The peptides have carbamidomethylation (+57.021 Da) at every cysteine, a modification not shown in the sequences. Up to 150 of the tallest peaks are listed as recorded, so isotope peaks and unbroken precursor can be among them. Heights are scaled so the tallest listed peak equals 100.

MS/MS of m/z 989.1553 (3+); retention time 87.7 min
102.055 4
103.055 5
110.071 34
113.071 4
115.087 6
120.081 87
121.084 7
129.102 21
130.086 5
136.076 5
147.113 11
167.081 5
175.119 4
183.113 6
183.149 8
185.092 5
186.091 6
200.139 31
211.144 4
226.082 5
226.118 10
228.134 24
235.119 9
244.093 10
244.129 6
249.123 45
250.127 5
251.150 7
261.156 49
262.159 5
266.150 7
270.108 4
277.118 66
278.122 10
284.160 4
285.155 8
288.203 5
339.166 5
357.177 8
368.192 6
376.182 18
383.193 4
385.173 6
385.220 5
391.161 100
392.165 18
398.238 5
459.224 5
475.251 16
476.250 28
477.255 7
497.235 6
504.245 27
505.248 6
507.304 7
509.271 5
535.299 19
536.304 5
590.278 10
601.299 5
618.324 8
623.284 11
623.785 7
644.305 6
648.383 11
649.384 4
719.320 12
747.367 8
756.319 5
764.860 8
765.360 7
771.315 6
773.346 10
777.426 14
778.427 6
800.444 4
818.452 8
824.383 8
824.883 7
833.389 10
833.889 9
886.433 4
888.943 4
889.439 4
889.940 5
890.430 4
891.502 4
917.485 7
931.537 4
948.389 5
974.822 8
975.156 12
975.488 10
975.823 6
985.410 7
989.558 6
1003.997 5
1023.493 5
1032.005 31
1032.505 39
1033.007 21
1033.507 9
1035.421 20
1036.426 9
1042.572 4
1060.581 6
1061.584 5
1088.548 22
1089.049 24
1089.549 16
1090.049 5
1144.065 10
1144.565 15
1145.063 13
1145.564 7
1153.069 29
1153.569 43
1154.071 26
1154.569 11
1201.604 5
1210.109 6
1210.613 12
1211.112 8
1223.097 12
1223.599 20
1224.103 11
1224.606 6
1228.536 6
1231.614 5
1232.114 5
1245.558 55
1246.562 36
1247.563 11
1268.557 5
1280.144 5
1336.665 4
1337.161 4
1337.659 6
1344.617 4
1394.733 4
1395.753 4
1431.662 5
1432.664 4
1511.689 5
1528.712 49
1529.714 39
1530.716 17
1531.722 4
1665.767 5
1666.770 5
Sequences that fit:
  FENLR[+0.9840]EIGNLLHPSVPISNDEDVDNK (confident)
Mods: citrullination on R5; Calculated mass: 2964.4465 Da; Mass error: -0.8 ppm; Bonds covered: 19 of 25; From protein: Serine--tRNA ligase, cytoplasmic (SARS1, P49591); Location: 129-154; Taxon: Homo sapiens; Neutral mass: 2964.444 Da; Residues whose order the peaks leave open: F1-E2, G8-L11, P16-I17, N19-D20
Marked peaks:
- 391.16: b3
- 120.08: imm(F)
- 277.12: b2
- 1245.56: y11
- 261.16: y2
- 1528.71: y14
- 249.12: a2
- 1153.57: y21^2+i
- 1529.71: y14+i
- 1032.51: y19^2+i
- 1246.56: y11+i
- 110.07: imm(H)
- 200.14: internal NL-CO
- 1032.01: y19^2
- 1153.07: y21^2
- 476.25: a4
- 504.25: b4
- 1154.07: y21^2+2i
- 228.13: internal NL
- 1089.05: y20^2+i
- 1088.55: y20^2
- 1033.01: y19^2+2i
- 129.10: y1-H2O
- 1223.60: y22-NH3^2+i
- 1035.42: y9
- 376.18: y3
- 392.17: b3+i
- 1530.72: y14+2i
- 475.25: y4
- 1089.55: y20^2+2i
- 1144.57: y21-NH3^2
- 1145.06: y21-NH3^2+i
- 719.32: y6
- 1223.10: y22-NH3^2
- 1247.56: y11+2i
- 623.28: y11^2
- 1154.57: y21^2+3i
- 1224.10: y22-NH3^2+2i
- 147.11: y1
- 590.28: y5
- 244.09: internal EN
- 773.35: b6-NH3
- 1144.07: y21-H2O^2
- 278.12: b2+i
- 833.39: y15^2
- 1036.43: y9+i
- 235.12: internal HP
- 833.89: y15^2+i
- 1033.51: y19^2+3i
- 824.38: y15-H2O^2
- 764.86: y14^2
- 183.15: internal PI-CO
- 357.18: internal ENL
- 285.16: internal IGN
- 765.36: y14^2+i
- 623.79: y11^2+i
- 121.08: imm(F)+i
- 477.26: a4+i
- 251.15: internal LH
- 266.15: internal PSV-H2O
- 824.88: y15-H2O^2+i
- 1145.56: y21-NH3^2+2i
- 244.13: y2-NH3
- 505.25: b4+i
- 1224.61: y22-NH3^2+3i
- 1228.54: y11-NH3
- 644.31: b5-NH3
- 1337.66: y24-NH3^2+2i
- 1665.77: y15
- 1431.66: y13
- 167.08: internal PS-H2O
- 339.17: internal ENL-H2O
- 250.13: a2+i
- 385.22: internal NLR[+0.9840]
- 1511.69: y14-NH3
- 185.09: internal PS
- 130.09: y1-NH3
- 1232.11: y22^2+i
- 1231.61: y22^2
- 948.39: y8
- 262.16: y2+i
- 226.08: internal EN-H2O
- 398.24: internal IGNL
- 1666.77: y15+i
- 1023.49: y19-NH3^2
- 1090.05: y20^2+3i
- 1337.16: y24-NH3^2+i
- 284.16: internal PSV
- 1531.72: y14+3i
- 211.14: internal PI
- 1336.67: y24-NH3^2
- 1344.62: y12
- 886.43: b7-NH3
- 1432.66: y13+i
- 102.06: imm(E)

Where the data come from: The sample was obtained from Homo sapiens. Experimental condition: material: saliva; clinical group: healthy; fraction: 5. The protease here was trypsin. Fragmentation: HCD.